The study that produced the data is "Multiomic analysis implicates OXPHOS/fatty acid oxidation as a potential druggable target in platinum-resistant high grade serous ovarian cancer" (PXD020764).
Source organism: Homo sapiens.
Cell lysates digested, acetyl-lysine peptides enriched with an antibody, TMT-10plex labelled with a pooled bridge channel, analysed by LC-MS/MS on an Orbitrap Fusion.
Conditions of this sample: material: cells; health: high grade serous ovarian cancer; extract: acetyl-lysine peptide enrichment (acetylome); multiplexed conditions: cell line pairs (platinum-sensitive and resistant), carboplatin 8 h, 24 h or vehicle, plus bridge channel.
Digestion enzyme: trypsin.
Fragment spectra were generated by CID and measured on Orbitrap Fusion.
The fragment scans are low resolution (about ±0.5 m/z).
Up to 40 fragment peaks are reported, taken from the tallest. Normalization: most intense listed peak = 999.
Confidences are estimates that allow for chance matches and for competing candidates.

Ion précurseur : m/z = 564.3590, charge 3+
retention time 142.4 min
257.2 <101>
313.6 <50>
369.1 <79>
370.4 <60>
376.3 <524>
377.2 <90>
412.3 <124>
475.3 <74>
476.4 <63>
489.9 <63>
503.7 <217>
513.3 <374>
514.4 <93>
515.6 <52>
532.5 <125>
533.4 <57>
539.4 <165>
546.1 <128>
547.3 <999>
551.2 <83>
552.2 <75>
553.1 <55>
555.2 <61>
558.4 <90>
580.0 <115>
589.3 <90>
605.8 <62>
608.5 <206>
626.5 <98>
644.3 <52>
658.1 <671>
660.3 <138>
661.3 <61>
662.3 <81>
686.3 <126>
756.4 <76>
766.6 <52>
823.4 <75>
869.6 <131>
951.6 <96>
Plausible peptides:
1) [TMT6plex]-LGLFYQLLHK[TMT6plex] as its M+1 isotope - 75%
2) [TMT6plex]-K[Acetyl]LNVPQPPVAK[TMT6plex] - 15%
More than one peptide fits the precursor and some of the fragments.
Measured neutral mass: 1690.055 Da (M+1 peak)
Peaks accounted for, assuming the first: 257.2 y2^2 or b3^2, 313.6 y3^2, 370.4 y4^2, 376.3 y1, 377.2 y1+i, 412.3 b5^2, 513.3 y2 or b3, 558.4 prec-H2O^3, 589.3 y7^2 or b8^2, 608.5 y3-H2O, 626.5 y3, 658.1 b9^2, 660.3 b4, 661.3 b4+i, 823.4 b5, 951.6 b6